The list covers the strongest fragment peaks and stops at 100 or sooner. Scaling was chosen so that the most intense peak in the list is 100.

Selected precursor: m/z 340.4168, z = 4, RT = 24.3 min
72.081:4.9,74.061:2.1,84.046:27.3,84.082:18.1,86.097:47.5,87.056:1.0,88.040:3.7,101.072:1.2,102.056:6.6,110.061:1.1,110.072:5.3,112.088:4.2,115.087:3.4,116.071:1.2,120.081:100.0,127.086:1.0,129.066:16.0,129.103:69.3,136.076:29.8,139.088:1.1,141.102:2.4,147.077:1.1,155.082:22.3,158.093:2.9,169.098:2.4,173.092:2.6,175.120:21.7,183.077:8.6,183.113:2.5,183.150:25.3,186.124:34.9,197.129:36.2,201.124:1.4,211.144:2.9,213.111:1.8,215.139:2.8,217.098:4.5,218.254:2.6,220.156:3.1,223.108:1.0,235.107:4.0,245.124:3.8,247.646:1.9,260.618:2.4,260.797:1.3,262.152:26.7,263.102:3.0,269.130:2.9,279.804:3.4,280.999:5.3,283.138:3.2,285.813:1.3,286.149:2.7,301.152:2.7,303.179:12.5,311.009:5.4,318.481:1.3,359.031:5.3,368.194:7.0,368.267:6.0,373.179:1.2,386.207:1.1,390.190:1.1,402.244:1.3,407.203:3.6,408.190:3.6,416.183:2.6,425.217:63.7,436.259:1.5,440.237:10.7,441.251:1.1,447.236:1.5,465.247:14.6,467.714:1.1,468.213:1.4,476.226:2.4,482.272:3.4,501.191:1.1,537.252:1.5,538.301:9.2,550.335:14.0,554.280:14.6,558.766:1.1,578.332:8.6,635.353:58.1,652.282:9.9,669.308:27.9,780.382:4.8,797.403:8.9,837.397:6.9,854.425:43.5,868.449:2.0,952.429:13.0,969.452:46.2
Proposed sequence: EIFDGKDNHQR
Certainty: 0.99
Modified residues: none
Theoretical neutral mass: 1357.6375 Da
Precursor mass error: +0.5 ppm
Bond coverage: 9 of 10
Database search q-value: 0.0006
Protein: Myomesin-2 (MYOM2, P54296)
Residues: 1304-1314
Precursor neutral mass: 1357.638 Da
Residues whose order the peaks leave open: E1-I2
Fragment ions: 84.05: imm(E-H2O); 84.08: imm(K-NH3); 86.10: imm(L/I); 87.06: imm(N); 88.04: imm(D); 101.07: imm(Q); 102.06: a1; 110.07: imm(H); 112.09: imm(R-NH3); 120.08: imm(F); 158.09: y1-NH3; 175.12: y1; 215.14: a2; 269.13: y4-NH3²⁺; 286.15: y2-NH3; 301.15: internal DGK; 303.18: y2; 440.24: y3; 476.23: y8-H2O²⁺; 537.25: y4-NH3; 554.28: y4; 558.77: y9²⁺; 652.28: y5-NH3; 669.31: y5; 780.38: y6-NH3; 797.40: y6; 837.40: y7-NH3; 854.43: y7; 952.43: y8-NH3; 969.45: y8

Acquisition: This sample is of Homo sapiens origin. Sample details: extract: MHC class I immunoprecipitated peptides. Enzyme: none (no digestion step). Acquired on orbitrap.